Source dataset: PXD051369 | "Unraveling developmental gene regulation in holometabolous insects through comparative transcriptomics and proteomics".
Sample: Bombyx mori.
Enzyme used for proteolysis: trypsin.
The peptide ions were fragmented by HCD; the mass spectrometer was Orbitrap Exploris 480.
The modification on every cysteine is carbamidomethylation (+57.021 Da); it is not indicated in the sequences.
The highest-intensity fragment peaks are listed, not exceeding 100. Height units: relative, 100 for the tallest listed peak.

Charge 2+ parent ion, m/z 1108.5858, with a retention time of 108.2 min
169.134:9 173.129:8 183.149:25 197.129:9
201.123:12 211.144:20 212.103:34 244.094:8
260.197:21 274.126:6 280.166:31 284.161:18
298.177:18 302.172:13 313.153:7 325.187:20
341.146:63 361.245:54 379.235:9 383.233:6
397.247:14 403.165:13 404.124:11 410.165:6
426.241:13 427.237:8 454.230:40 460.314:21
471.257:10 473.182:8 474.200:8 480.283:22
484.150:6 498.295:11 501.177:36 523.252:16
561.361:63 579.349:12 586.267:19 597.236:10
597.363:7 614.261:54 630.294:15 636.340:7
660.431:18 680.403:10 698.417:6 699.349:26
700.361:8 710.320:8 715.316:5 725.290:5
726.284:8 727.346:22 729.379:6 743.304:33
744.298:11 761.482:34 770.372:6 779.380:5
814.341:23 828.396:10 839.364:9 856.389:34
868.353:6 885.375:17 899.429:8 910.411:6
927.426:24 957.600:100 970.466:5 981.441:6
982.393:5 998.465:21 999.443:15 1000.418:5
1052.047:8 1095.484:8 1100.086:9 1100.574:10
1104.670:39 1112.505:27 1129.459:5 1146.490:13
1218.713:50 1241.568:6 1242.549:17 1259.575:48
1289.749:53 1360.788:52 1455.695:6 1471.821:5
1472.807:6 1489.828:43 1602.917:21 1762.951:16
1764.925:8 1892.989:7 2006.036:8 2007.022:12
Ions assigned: internal-PV-CO (169.134) | internal-VT-CO (173.129) | a(2) (183.149) | internal-PV (197.129) | internal-VT (201.123) | b(2) (211.144) | internal-PN (212.103) | internal-NE (244.094) | y(2) (260.197) | internal-PVT-H2O (280.166) | internal-TVT-H2O (284.161) | internal-PVT (298.177) | internal-TVT (302.172) | b(3) (325.187) | internal-PNE (341.146) | y(3) (361.245) | internal-PVTV (397.247) | internal-ECL (403.165) | internal-NEC (404.124) | b(4) (454.230) | y(4) (460.314) | internal-CLEA (474.200) | internal-PVTVT (498.295) | internal-PNEC (501.177) | y(5) (561.361) | a(5) (586.267) | b(5)-NH3 (597.236) | internal-PVTVTV (597.363) | b(5) (614.261) | y(6) (660.431) | a(6) (699.349) | b(6)-NH3 (710.320) | b(6) (727.346) | internal-PNECLE (743.304) | y(7) (761.482) | a(7) (828.396) | b(7)-NH3 (839.364) | b(7) (856.389) | a(8) (899.429) | b(8) (927.426) | y(9) (957.600) | a(9) (970.466) | b(9)-NH3 (981.441) | b(9) (998.465) | y(19)++ (1052.047) | b(10)-NH3 (1095.484) | y(10) (1104.670) | b(10) (1112.505) | y(11) (1218.713) | b(11)-H2O (1241.568) | b(11)-NH3 (1242.549) | b(11) (1259.575) | y(12) (1289.749) | y(13) (1360.788) | b(13) (1455.695) | y(14)-H2O (1471.821) | y(14)-NH3 (1472.807) | y(14) (1489.828) | y(15) (1602.917) | y(16) (1762.951) | y(18) (2006.036)
Hits:
  LPNECLEAANFPVTVTVTLK, probability 99%
PTMs: only the fixed ones
Formula: C99H162N24O31S
Mass error: +0.5 ppm
Explained intensity: 80%
Cleavages seen: 17 of 19
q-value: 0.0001
Protein match: Uncharacterized protein (A0A8R1WG48)
Species: Bombyx mori
Neutral mass: 2215.157 Da